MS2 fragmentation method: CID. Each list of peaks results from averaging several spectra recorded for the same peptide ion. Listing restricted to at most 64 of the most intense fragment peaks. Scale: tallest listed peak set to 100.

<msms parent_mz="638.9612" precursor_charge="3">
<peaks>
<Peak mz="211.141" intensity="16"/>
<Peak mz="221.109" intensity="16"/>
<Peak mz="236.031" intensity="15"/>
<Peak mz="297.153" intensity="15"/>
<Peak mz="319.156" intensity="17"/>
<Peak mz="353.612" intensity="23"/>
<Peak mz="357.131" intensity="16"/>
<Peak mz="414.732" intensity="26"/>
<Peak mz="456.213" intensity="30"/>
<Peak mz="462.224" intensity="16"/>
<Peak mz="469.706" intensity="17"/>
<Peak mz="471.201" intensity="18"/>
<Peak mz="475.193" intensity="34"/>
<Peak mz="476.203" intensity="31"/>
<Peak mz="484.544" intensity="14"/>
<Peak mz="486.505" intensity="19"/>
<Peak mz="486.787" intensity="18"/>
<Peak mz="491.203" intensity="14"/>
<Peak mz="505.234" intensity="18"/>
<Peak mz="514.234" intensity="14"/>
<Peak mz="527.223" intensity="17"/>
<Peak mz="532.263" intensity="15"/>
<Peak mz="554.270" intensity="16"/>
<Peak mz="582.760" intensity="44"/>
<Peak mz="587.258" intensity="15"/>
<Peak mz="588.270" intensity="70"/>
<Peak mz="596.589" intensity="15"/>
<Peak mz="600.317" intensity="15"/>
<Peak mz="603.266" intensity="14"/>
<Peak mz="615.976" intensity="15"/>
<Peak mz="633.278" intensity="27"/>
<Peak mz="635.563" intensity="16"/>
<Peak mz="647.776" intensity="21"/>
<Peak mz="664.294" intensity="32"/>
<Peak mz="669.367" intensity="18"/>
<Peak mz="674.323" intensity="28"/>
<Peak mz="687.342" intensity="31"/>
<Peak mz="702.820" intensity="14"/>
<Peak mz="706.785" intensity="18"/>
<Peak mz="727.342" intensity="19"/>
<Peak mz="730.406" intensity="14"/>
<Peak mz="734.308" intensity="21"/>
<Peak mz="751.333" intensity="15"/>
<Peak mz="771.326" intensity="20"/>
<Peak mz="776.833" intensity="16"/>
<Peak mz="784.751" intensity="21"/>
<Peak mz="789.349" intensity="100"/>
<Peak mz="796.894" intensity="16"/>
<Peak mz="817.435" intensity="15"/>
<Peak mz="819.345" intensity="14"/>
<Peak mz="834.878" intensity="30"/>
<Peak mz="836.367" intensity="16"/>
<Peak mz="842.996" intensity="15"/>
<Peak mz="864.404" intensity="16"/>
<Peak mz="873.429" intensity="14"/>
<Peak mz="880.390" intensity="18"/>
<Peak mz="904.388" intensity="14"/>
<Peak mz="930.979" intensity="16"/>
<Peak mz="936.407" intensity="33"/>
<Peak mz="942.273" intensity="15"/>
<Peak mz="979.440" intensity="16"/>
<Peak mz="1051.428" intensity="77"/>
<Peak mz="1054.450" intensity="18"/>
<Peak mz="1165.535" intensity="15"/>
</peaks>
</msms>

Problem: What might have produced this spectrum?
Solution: {"M(ox)VNNIYLN(deam)FDAFHGDK": "high"}

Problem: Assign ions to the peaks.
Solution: 297.153 b3-CH4SO, 319.156 y3, 456.213 y4, 475.193 b4, 491.203 internal LN(deam)FD, 505.234 internal NNIY, 582.760 y10²⁺, 588.270 b5, 633.278 precursor-NH3³⁺, 664.294 y11²⁺, 674.323 y6, 687.342 b6-CH4SO, 734.308 b6-NH3, 751.333 b6, 771.326 y7-H2O, 789.349 y7, 834.878 y14²⁺, 864.404 b7, 936.407 y8, 979.440 b8, 1051.428 y9

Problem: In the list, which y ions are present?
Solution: y3, y4, y6, y7, y8, y9, y10, y11 and y14.

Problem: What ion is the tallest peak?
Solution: m/z 789.349, ion y7, the last 7 residues (DAFHGDK), charge 1+.

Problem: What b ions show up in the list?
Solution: b4, b5, b6, b7 and b8.